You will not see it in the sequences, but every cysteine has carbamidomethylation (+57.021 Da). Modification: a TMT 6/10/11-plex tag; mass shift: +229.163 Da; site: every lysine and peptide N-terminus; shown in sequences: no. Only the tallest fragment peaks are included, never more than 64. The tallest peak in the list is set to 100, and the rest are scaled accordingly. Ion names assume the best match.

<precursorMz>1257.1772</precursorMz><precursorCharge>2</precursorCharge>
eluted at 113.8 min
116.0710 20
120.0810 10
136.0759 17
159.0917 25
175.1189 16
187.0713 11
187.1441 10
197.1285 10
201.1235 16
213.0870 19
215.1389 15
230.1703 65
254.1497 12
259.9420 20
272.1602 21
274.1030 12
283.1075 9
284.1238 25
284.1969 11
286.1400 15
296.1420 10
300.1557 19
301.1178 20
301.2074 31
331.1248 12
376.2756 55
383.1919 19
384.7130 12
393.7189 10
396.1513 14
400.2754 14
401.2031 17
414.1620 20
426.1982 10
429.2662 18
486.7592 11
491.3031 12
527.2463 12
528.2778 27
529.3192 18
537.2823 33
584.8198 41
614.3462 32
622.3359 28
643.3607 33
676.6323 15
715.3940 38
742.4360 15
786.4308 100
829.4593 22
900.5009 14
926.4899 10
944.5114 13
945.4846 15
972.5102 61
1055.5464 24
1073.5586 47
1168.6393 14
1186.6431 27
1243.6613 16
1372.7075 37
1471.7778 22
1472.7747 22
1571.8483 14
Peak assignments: b6 786.43, cleaved tag 230.17, b7 972.51, b8 1073.56, b5 715.39, b11 1372.71, b4 614.35, b1 301.21, b9 1186.64, imm W 159.09, b8-H2O 1055.55, b12 isotope 1472.77, b12 1471.78, internal TLG 272.16, y1 116.07, internal LGE 300.16, b2 429.27, internal TLGE 401.20, b10 1243.66, internal GEV 286.14, b9-H2O 1168.64, a7 944.51, internal TLG-H2O 254.15, internal TGD 274.10, internal TGDG 331.12, internal LIG 284.20
Shortlist: {"AQGQTAWTLGEVVTGDGTLIGLP": "99%"}
Modifications: only the fixed ones
Precursor mass error: +0.9 ppm
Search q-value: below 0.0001
Protein match: Phosphoribosylformylglycinamidine cyclo-ligase (purM, Q31PY7)
Position in protein: 319-341
Protein's organism: Synechococcus elongatus
Precursor neutral mass: 2512.340 Da
Order not fixed by the main ion series: G3-Q4, V13-L22

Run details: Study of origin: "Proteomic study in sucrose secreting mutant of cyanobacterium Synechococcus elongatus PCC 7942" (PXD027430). This one is from Synechococcus elongatus PCC 7942 = FACHB-805. Proteomic analysis of a Synechococcus elongatus PCC 7942 strain engineered for inducible sucrose secretion, to see how sucrose export changes the proteome. Samples were TMT-labelled and pooled, so the single run holds several conditions mixed together. The sample: strain: PCC 7942. The enzyme used for digestion was trypsin. Instrument: Q Exactive HF.